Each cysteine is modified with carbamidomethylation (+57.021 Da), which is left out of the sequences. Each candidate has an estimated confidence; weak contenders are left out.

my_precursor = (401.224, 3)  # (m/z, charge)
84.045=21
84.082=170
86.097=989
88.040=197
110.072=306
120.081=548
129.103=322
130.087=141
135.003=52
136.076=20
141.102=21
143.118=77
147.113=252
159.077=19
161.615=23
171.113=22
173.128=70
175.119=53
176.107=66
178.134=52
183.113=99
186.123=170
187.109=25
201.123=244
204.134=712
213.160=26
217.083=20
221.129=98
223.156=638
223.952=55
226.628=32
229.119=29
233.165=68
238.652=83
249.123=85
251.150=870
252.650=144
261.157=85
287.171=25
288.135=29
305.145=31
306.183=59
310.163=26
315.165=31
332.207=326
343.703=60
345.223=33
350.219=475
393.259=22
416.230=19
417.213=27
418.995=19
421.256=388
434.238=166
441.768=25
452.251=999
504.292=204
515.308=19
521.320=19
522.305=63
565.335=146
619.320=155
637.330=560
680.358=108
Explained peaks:
mz,ion
84.082,K-NH3 immonium
86.097,L/I immonium
88.040,D immonium
110.072,H immonium
120.081,F immonium
129.103,y1-H2O
130.087,y1-NH3
143.118,internal-VA-CO
147.113,y1
159.077,internal-TG
171.113,internal-VA
186.123,y2-H2O
187.109,y2-NH3
201.123,internal-DI-CO
204.134,y2
213.160,internal-IV
217.083,internal-TD
221.129,internal-FT-CO
223.156,a2
226.628,y4++
229.119,internal-DI
249.123,internal-FT
251.150,b2
252.650,b5-H2O++
287.171,y3-H2O
310.163,b6-H2O++
332.207,b3-H2O
350.219,b3
393.259,a4
421.256,b4
434.238,y4-H2O
452.251,y4
504.292,b5-H2O
522.305,b5
565.335,y5
619.320,b6-H2O
637.330,b6
680.358,y6
Candidate: HIVATDIFTGK
Est. probability: 99%
Modified residues: none; Bonds covered: 8 of 10; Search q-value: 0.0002; Protein match: Eukaryotic translation initiation factor 5A (BJF96_g2494, A0A2J8CAU8); Position in protein: 61-71; Taxon: Verticillium dahliae; Order not fixed by the main ion series: H1-I2, F8-T9

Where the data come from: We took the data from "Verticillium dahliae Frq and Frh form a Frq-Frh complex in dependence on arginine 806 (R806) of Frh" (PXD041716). The sample under study is from Verticillium dahliae JR2. Conditions of this sample: strain: JR2; material: mycelium; medium: simulated xylem medium; time: 2 days; extract: GFP pull-down eluate. Protease for the digest: trypsin. The mass spectrometer was Q Exactive HF. The peak lists were processed by MaxQuant, which moves fragments of known charge to their 1+ m/z.